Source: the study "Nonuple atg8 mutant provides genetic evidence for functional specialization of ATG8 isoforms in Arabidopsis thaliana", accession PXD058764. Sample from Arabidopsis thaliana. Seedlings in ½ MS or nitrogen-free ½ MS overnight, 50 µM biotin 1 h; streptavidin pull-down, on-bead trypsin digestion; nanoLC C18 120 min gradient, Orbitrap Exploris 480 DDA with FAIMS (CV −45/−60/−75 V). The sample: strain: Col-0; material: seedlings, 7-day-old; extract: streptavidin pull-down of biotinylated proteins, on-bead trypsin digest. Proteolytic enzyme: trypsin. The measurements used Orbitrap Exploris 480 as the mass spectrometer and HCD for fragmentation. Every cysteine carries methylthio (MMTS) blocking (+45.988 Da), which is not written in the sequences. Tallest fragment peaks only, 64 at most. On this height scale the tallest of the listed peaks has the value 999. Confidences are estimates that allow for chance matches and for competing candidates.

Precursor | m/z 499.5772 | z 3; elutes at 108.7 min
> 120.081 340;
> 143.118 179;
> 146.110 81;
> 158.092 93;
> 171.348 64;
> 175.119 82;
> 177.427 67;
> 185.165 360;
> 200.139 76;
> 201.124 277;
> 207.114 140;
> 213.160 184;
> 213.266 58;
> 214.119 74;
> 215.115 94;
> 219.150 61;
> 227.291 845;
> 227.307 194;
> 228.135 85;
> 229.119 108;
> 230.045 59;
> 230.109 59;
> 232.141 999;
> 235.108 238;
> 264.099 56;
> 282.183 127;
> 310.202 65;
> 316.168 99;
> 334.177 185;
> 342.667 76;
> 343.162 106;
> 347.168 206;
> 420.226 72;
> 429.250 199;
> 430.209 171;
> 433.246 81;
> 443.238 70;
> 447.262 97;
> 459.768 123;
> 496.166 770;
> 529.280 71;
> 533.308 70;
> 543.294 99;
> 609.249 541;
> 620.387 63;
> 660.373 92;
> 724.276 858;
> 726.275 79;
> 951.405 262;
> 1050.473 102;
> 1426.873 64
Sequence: IVSFVGGIDLCDGR
Confidence in the match: 0.50
Other possibilities: IVSFVGGLDLCDGR - 0.50
I/L variants: identical fragment masses.
Fragment matches, assuming the first: 120.081 = immonium F | 158.092 = y(1)-NH3 | 175.119 = y(1) | 185.165 = a(2) | 201.124 = int ID-CO | 207.114 = int SF-CO | 213.160 = b(2) | 214.119 = int VGG | 215.115 = y(2)-NH3 | 228.135 = int GGI | 229.119 = int ID | 232.141 = y(2) | 235.108 = int SF | 282.183 = b(3)-H2O | 316.168 = int VSF-H2O | 334.177 = int VSF | 343.162 = int GGID | 347.168 = y(3) | 429.250 = b(4)-H2O | 433.246 = int VSFV | 447.262 = b(4) | 496.166 = y(4) | 609.249 = y(5) | 660.373 = b(7) | 724.276 = y(6) | 951.405 = y(9) | 1050.473 = y(10)